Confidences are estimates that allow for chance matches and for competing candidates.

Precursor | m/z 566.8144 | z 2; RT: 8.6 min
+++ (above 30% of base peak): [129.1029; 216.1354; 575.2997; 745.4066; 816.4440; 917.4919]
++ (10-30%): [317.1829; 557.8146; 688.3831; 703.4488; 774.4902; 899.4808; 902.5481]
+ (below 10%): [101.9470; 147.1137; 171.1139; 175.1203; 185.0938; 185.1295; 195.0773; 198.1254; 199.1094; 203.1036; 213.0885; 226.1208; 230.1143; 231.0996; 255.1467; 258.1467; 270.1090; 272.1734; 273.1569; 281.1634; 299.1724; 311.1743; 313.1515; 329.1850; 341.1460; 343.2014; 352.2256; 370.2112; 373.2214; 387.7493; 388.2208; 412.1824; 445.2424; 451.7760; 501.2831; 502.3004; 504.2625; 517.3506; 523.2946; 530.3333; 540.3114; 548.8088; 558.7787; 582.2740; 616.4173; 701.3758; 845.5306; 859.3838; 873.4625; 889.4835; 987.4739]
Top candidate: SKTAGIAMTPR [firm, 99%]
Calculated mass: 1131.6070 Da
Precursor mass error: +6.4 ppm
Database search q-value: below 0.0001
Organism: Acididesulfobacillus acetoxydans
Measured neutral mass: 1131.614 Da
Peak identities: GI internal (171.1139) | y(1) (175.1203) | IA internal (185.1295) | b(2)-H2O (198.1254) | b(2)-NH3 (199.1094) | b(2) (216.1354) | TAG internal (230.1143) | y(2)-NH3 (255.1467) | y(2) (272.1734) | b(3)-H2O (299.1724) | b(3) (317.1829) | TAGI internal (343.2014) | b(4)-H2O (370.2112) | y(3) (373.2214) | b(4) (388.2208) | b(5) (445.2424) | y(4) (504.2625) | y(10)++ (523.2946) | b(6)-H2O (540.3114) | y(5) (575.2997) | y(6) (688.3831) | y(7) (745.4066) | y(8) (816.4440) | y(9)-H2O (899.4808) | y(9) (917.4919)
Looks chimeric with: ETGAASVTLKR, 2+, precursor 566.82. Ions: b(2) (231.0996) | y(4) (517.3506) | y(5) (616.4173) | y(6) (703.4488) | y(7) (774.4902) | y(8) (845.5306) | y(9) (902.5481)

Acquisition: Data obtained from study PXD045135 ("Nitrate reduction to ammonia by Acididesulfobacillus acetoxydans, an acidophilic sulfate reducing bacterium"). Species of origin: Acididesulfobacillus acetoxydans. The proteins underwent trypsin digestion. Acquisition: HCD on Orbitrap Exploris 480.